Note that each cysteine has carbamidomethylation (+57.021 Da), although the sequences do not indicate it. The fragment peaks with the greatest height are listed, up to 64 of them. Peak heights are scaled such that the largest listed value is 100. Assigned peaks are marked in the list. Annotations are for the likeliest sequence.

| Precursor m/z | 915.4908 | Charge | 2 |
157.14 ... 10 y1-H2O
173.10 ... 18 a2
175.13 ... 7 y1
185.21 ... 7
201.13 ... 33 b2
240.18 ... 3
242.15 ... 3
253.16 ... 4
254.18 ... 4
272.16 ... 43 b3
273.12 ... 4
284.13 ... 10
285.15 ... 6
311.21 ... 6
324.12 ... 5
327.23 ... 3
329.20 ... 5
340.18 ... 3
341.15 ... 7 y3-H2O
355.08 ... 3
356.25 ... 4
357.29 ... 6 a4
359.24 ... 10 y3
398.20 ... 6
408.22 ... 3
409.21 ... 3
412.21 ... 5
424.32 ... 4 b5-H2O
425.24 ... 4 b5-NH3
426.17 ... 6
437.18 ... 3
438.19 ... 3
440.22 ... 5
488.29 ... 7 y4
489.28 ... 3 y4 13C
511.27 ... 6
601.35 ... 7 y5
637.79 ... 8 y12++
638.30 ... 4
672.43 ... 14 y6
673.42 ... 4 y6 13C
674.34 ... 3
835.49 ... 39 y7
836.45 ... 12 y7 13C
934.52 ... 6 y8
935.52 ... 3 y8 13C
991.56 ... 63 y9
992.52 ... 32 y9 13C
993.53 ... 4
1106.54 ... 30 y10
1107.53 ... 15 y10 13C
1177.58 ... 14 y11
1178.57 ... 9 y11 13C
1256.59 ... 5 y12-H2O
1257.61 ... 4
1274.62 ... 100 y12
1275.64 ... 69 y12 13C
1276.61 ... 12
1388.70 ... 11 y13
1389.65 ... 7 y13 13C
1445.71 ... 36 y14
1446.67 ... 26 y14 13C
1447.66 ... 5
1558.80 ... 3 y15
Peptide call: SIAIGNPADGVYALELAR [secure]
Molecular formula: C81H132N22O26
Monoisotopic mass: 1828.9683 Da
Error: -0.7 ppm
Intensity explained: 82%
Bonds covered: 15 of 17
Protein: Threonine synthase (Tery_4348, Q10WN4)
Residues: 313-330
Protein's organism: Trichodesmium erythraeum
Observed mass: 1828.967 Da
Order taken from the database: S1-I2, L16-A17

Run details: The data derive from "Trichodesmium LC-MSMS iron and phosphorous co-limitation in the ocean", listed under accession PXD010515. Origin (species): Trichodesmium erythraeum IMS101. Sample details: strain: IMS101. Protein digestion was performed with trypsin. The experiment used Orbitrap Fusion as its mass spectrometer. Low-resolution MS/MS; allow 0.5 m/z on fragment masses.